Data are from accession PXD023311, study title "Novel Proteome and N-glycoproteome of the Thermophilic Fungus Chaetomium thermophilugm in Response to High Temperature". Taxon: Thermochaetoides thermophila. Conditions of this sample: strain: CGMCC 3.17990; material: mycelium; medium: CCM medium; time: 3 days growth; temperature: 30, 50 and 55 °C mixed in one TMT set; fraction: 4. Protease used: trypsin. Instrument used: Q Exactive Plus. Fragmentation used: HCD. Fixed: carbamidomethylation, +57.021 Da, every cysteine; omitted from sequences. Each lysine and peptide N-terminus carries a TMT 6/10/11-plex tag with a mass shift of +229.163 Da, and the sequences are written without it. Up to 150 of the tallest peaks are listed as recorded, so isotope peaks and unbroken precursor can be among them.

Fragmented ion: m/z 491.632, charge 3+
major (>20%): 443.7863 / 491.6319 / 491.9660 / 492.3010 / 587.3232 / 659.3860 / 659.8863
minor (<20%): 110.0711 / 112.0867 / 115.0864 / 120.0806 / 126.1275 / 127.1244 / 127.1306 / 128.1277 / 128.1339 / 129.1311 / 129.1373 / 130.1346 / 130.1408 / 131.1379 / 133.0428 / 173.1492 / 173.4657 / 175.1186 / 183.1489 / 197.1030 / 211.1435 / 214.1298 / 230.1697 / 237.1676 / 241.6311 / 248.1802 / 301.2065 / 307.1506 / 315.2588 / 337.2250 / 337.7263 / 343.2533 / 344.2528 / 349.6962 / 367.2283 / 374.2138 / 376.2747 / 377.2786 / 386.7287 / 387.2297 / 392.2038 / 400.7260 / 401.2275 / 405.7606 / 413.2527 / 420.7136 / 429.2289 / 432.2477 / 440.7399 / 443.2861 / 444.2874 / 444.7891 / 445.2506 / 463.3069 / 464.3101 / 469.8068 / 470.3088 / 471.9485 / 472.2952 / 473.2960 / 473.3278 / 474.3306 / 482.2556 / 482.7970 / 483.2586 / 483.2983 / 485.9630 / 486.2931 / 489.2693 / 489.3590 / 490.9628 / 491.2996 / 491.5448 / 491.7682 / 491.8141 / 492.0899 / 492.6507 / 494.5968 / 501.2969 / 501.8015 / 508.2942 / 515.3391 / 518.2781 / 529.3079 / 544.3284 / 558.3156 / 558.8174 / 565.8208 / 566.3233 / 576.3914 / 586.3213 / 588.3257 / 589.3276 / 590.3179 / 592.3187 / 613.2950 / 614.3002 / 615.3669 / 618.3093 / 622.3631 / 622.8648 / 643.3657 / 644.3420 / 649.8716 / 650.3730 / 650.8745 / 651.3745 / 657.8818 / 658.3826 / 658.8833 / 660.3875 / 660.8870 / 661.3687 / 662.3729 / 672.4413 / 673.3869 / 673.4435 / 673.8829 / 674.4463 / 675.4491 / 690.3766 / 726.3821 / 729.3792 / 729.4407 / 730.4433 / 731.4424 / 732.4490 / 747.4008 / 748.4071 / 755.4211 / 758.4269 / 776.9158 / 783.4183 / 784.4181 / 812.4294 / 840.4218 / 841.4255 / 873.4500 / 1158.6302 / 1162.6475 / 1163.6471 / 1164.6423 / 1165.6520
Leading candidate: LEDGRPLSK (prob. 0.99)
Elemental formula: C59[13C]8H115N15[15N]2O19 | Bonds covered: 8 of 8 | Residues whose order the peaks leave open: none
Ions assigned: prec^3 491.6319, prec^3 iso1 491.9660, y6^2 443.7863, b3 587.3232, prec^3 iso2 492.3010, y4 673.4435, y6^2 iso1 444.2874, b5^2 400.7260, whole tag 230.1697, tag reporter 127.1306, tag reporter 127.1244, tag reporter 126.1275, y2 463.3069, tag reporter 128.1277, tag reporter 128.1339, y1 376.2747, tag reporter 129.1311, tag reporter 129.1373, b3 iso1 588.3257, b5-NH3 783.4183, tag reporter 131.1379, y4 iso1 674.4463, tag reporter 130.1408, b5^2 iso1 401.2275, y3 576.3914, b2 472.2952, y4^2 337.2250, y6^2 iso2 444.7891, b4 644.3420, b1 343.2533, y7^2 501.2969, b5-NH3 iso1 784.4181, y8^2 565.8208, y2 iso1 464.3101, a1 315.2588, b6-NH3^2 440.7399, y7^2 iso1 501.8015, y8^2 iso1 566.3233, imm R-NH3 112.0867, y1 iso1 377.2786, y4^2 iso1 337.7263, y4 iso2 675.4491, b2 iso1 473.2960, tag reporter 130.1346, b3 iso2 589.3276